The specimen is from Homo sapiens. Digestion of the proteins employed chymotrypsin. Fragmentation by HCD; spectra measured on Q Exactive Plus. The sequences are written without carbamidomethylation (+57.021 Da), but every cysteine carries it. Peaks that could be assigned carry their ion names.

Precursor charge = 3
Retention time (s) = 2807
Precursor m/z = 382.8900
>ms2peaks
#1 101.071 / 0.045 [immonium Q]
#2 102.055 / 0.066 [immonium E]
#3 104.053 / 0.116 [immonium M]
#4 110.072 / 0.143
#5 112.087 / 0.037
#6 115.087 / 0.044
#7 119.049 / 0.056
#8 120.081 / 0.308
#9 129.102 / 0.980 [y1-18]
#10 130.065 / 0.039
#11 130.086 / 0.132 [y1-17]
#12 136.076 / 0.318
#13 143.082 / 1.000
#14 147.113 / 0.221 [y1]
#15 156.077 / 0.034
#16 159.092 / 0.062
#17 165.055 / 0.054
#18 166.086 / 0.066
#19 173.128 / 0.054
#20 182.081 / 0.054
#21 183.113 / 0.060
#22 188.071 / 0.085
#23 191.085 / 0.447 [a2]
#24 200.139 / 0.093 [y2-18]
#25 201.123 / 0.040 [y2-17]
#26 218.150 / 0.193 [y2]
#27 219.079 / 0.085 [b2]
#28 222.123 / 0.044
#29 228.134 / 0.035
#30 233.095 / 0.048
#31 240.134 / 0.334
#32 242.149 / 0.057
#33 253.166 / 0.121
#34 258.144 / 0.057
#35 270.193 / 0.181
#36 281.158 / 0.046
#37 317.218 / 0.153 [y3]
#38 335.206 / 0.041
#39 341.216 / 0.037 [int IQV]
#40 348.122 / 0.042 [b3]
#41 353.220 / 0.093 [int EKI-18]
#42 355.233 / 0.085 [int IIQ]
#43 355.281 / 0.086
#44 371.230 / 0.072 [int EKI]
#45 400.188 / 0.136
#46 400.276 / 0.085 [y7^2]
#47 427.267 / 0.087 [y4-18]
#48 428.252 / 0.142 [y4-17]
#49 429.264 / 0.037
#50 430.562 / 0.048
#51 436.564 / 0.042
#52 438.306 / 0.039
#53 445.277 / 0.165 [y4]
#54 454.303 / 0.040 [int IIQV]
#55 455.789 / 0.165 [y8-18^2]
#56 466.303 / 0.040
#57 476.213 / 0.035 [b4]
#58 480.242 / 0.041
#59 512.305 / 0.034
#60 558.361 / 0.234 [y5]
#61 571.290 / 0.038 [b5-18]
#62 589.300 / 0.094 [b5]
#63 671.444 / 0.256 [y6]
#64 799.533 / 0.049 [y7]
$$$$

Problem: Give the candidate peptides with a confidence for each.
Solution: SMEKIIQVAK [0.99]

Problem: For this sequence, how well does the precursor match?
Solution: Theoretical m/z 382.8899; mass error +0.3 ppm.